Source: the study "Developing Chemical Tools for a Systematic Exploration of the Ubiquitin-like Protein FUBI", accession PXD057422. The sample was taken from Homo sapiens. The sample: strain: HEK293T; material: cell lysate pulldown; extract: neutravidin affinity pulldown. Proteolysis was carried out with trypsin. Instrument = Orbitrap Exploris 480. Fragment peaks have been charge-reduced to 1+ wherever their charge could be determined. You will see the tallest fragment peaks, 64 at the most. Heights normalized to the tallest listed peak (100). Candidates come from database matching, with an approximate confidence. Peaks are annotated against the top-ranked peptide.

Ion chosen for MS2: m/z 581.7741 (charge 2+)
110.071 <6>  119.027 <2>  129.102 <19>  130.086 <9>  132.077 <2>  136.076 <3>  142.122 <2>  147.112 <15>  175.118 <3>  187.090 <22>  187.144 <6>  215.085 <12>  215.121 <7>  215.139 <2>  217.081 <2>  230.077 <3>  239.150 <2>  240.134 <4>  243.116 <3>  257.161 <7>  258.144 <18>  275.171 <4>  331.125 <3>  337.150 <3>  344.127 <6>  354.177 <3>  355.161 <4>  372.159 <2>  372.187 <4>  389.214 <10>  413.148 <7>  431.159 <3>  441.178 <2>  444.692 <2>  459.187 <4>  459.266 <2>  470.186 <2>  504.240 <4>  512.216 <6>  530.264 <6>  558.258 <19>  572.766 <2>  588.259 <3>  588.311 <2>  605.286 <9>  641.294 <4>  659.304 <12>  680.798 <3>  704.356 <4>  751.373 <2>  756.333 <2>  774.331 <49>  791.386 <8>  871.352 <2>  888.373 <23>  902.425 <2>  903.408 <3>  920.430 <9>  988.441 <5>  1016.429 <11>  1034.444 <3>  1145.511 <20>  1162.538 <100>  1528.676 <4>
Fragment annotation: nothing assigned
Likeliest peptide: not identified